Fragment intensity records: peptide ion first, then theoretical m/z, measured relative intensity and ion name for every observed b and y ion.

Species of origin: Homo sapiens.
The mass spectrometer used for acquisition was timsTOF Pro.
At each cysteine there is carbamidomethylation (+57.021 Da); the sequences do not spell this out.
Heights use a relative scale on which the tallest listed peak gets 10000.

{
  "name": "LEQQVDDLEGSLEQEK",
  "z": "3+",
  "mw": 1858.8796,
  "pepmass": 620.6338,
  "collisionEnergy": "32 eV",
  "msms": [[598.320, 10000, "b(5)"], [533.257, 9520, "y(4)"], [790.394, 9520, "y(7)"], [733.373, 9425, "y(6)"], [499.251, 8174, "b(4)"], [828.373, 7789, "b(7)"], [646.341, 6346, "y(5)"], [919.437, 5578, "y(8)"], [713.346, 5287, "b(6)"]]
}

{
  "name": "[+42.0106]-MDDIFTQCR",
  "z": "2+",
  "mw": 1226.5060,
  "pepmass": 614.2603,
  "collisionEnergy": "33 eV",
  "msms": [[711.324, 10000, "y(5)"], [564.256, 7373, "y(4)"], [404.112, 5215, "b(3)"], [1054.462, 4224, "y(8)"], [517.196, 3706, "b(4)"], [289.085, 3188, "b(2)"], [463.208, 3062, "y(3)"], [939.435, 2974, "y(7)"], [824.408, 1078, "y(6)"]]
}

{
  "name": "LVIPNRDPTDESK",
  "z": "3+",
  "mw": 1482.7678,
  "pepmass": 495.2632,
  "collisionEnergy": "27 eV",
  "msms": [[579.773, 10000, "y(10)++"], [636.315, 3555, "y(11)++"], [676.315, 2810, "y(6)"], [213.160, 2423, "b(2)"], [1061.486, 2262, "y(9)"], [478.214, 1777, "y(4)"], [685.849, 1697, "y(12)++"], [1158.539, 1664, "y(10)"], [234.145, 1567, "y(2)"], [474.225, 1567, "y(8)++"], [363.187, 1470, "y(3)"], [808.468, 1438, "b(7)"], [947.443, 905, "y(8)"], [791.342, 807, "y(7)"]]
}

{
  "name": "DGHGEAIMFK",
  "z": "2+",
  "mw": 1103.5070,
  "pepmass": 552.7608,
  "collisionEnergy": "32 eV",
  "msms": [[680.300, 10000, "b(7)"], [425.222, 9780, "y(3)"], [567.216, 6328, "b(6)"], [795.407, 5635, "y(7)"], [496.179, 3967, "b(5)"], [310.115, 3850, "b(3)"], [811.340, 3789, "b(8)"], [294.181, 3394, "y(2)"], [538.306, 2421, "y(4)"], [609.343, 1904, "y(5)"], [738.385, 1469, "y(6)"], [367.136, 1270, "b(4)"], [932.466, 1052, "y(8)"], [958.409, 1031, "b(9)"], [989.487, 1012, "y(9)"]]
}

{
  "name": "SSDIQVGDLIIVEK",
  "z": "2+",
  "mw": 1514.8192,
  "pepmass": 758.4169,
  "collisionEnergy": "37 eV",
  "msms": [[403.182, 10000, "b(4)"], [488.308, 8423, "y(4)"], [601.392, 6304, "y(5)"], [290.098, 6162, "b(3)"], [829.503, 6162, "y(7)"], [1113.651, 6094, "y(10)"], [531.241, 5820, "b(5)"], [886.524, 3835, "y(8)"], [1028.526, 3152, "b(10)"], [802.358, 3081, "b(8)"], [375.224, 1986, "y(3)"], [985.593, 1438, "y(9)"]]
}

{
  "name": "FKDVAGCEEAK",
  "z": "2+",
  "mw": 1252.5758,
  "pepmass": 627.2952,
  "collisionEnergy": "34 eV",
  "msms": [[693.287, 10000, "y(6)"], [276.171, 9766, "b(2)"], [764.324, 7793, "y(7)"], [490.266, 7559, "b(4)"], [347.193, 7402, "y(3)"], [1036.440, 7402, "b(9)"], [618.325, 7163, "b(6)"], [978.420, 6299, "y(9)"], [907.398, 5986, "b(8)"], [863.393, 4409, "y(8)"], [636.266, 4331, "y(5)"], [561.303, 4094, "b(5)"], [778.355, 4016, "b(7)"], [476.235, 1732, "y(4)"], [391.198, 1654, "b(3)"]]
}

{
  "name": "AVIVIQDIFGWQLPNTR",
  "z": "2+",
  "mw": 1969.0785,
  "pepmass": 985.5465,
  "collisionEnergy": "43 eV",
  "msms": [[383.265, 10000, "b(4)"], [728.405, 7236, "y(6)"], [971.506, 7173, "y(8)"], [852.519, 5986, "b(8)"], [284.197, 5854, "b(3)"], [496.349, 5195, "b(5)"], [1118.574, 4802, "y(9)"], [624.408, 4736, "b(6)"], [999.587, 4736, "b(9)"], [1474.744, 4670, "y(12)"], [600.346, 4146, "y(5)"], [487.262, 3223, "y(4)"], [739.435, 3157, "b(7)"], [1346.685, 2698, "y(11)"], [1231.658, 2172, "y(10)"], [1483.831, 2172, "b(13)"], [1056.609, 592, "b(10)"]]
}

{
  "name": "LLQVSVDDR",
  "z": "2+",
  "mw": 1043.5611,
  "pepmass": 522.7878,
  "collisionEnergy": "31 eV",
  "msms": [[591.273, 10000, "y(5)"], [690.342, 6948, "y(6)"], [818.400, 6528, "y(7)"], [290.146, 4924, "y(2)"], [355.234, 4695, "b(3)"], [405.173, 4009, "y(3)"], [504.241, 3816, "y(4)"], [931.484, 3091, "y(8)"]]
}

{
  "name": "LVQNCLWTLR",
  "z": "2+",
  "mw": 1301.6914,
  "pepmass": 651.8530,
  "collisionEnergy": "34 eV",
  "msms": [[962.488, 10000, "y(7)"], [1090.546, 9976, "y(8)"], [575.330, 8618, "y(4)"], [848.445, 7598, "y(6)"], [688.414, 7476, "y(5)"], [389.251, 6094, "y(3)"], [288.203, 3025, "y(2)"], [1189.615, 1929, "y(9)"], [615.292, 1833, "b(5)"], [455.261, 1761, "b(4)"], [341.218, 1166, "b(3)"], [914.455, 786, "b(7)"], [728.376, 214, "b(6)"]]
}

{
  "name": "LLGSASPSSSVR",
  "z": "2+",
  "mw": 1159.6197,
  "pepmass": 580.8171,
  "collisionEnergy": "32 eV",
  "msms": [[934.459, 10000, "y(10)"], [632.336, 5015, "y(6)"], [719.368, 4504, "y(7)"], [877.437, 4175, "y(9)"], [790.405, 2147, "y(8)"], [442.266, 1997, "b(5)"], [535.283, 1952, "y(5)"], [713.383, 1456, "b(8)"], [448.251, 1351, "y(4)"], [361.219, 1321, "y(3)"], [529.298, 1306, "b(6)"], [371.229, 961, "b(4)"], [1047.543, 721, "y(11)"]]
}